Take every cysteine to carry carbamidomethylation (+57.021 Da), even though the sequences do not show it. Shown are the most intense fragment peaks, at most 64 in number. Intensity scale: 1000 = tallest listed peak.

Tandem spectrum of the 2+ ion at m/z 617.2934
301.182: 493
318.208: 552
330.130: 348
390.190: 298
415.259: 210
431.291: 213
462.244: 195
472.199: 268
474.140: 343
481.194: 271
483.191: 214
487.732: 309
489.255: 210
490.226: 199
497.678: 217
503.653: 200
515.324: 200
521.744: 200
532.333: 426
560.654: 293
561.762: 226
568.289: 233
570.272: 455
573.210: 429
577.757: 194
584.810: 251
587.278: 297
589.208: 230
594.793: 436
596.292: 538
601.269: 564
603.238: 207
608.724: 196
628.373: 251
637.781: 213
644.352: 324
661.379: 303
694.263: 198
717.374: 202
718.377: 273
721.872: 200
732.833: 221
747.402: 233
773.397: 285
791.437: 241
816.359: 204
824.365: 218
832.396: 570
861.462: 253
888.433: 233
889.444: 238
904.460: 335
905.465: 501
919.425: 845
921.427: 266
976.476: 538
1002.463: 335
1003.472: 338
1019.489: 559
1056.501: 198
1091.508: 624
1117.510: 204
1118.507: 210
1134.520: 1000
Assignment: VDDNEETIK[Carbamyl]K - 80% or VDDNEETIKK[Carbamyl] - 10%
Neutral mass: 1232.572 Da
Assignments (best match): y9 at 1134.520; y8 at 1019.489; y2 at 318.208; y2-NH3 at 301.182; b5 at 573.210; y4 at 532.333; b3 at 330.130; DDNE internal at 474.140; y8-NH3 isotope at 1003.472; y7 at 904.460; y8-NH3 at 1002.463; y5-NH3 at 644.352; y5 at 661.379; y6-NH3 at 773.397; y3 at 431.291

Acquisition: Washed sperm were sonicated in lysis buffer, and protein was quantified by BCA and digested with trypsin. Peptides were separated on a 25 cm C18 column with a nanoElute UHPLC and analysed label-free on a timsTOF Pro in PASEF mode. The sample: organism: Macaca fascicularis; material: sperm. Digestion protease: trypsin. Acquired on timsTOF Pro.